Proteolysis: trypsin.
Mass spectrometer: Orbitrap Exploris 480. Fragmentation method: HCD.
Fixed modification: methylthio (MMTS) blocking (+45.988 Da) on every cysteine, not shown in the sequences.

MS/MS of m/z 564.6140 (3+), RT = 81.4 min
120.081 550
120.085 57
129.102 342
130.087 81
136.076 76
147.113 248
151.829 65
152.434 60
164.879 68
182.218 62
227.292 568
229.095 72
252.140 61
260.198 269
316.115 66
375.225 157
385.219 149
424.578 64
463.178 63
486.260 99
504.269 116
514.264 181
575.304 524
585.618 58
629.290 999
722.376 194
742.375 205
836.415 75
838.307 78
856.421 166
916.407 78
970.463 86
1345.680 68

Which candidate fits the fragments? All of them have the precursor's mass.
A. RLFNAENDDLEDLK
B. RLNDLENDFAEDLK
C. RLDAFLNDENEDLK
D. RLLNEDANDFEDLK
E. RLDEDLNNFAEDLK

The answer is E, RLDEDLNNFAEDLK.

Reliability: near certain, 99%
Peaks accounted for: y1 147.11 | y2 260.20 | y3 375.23 | y4 504.27 | y5 575.30 | y6 722.38 | y7 836.42 | b3 385.22 | b4 514.26 | b5 629.29 | b6 742.38 | b7 856.42 | b8 970.46 | y1-H2O 129.10 | y1-NH3 130.09 | y4-H2O 486.26 | internal NN 229.10 | internal AED 316.12 | immonium F 120.08